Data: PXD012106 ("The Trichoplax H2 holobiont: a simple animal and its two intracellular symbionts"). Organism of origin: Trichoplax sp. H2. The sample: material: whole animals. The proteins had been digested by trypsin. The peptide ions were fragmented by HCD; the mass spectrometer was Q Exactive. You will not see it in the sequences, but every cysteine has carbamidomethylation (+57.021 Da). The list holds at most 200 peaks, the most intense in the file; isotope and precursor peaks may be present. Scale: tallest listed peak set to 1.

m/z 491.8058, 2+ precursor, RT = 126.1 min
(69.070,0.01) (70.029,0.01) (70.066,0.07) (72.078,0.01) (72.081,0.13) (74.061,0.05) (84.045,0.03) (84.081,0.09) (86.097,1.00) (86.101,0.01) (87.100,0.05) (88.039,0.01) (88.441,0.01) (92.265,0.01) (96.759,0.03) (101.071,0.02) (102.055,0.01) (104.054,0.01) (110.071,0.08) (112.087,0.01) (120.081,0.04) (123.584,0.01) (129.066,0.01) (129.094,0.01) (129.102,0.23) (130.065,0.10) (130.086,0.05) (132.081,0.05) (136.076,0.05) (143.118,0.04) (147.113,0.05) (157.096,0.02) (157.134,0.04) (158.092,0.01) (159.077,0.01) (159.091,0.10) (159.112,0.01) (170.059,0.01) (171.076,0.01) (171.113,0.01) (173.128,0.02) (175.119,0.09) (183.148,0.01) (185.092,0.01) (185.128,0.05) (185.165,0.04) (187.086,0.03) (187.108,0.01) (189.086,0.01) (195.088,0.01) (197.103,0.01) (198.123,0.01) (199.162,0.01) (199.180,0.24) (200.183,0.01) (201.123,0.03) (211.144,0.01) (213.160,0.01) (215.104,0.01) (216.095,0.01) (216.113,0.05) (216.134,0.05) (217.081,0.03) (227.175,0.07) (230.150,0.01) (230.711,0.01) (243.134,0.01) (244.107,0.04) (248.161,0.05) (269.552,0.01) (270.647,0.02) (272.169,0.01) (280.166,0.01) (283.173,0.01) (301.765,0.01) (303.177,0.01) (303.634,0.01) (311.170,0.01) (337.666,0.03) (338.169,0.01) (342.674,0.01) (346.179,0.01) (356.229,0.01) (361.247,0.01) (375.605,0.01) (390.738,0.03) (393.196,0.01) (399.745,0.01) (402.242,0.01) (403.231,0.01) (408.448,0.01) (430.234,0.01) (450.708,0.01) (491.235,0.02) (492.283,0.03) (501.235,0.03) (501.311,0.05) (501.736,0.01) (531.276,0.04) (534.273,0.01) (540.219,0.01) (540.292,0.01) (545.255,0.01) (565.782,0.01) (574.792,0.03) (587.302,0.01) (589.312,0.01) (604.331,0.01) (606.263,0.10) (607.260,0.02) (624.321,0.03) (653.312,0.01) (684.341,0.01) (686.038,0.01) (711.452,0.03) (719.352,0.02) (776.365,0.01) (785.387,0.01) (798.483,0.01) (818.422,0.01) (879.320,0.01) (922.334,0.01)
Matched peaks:
175.119	y1 +R
303.177	y2 +Q
402.242	y3 +V
501.311	y4 +V
711.452	y6 +PI
356.229	y6²⁺
798.483	y7 +S
399.745	y7²⁺
185.128	b2 +IA
158.092	y1-NH3
390.738	y7-H2O²⁺
157.134	a2
157.096	int SP-CO
159.077	int AS
183.148	int PI-CO
185.092	int SP
185.165	int IV-CO
211.144	int PI
213.160	int IV
70.066	immonium P
72.081	immonium V
84.045	immonium Q-NH3
86.097	immonium L/I
101.071	immonium Q
112.087	immonium R-NH3
87.100	immonium L/I isotope
Best match: IASPIVVQR
Estimated probability: 0.98
Monoisotopic mass: 981.5971 Da
Precursor mass error: -0.1 ppm
Intensity explained: 41%
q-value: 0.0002
Protein match: O-phosphoseryl-tRNA(Sec) selenium transferase (TRIADDRAFT_50605, B3S364)
Position in protein: 79-87
Precursor neutral mass: 981.597 Da
Probable second peptide in the scan: LLVSKDVDQDITK/3 at m/z 491.94, with y1 147.113, b2 227.175, y2 248.161, y3 361.247, y5 604.331, y6 719.352, y7 818.422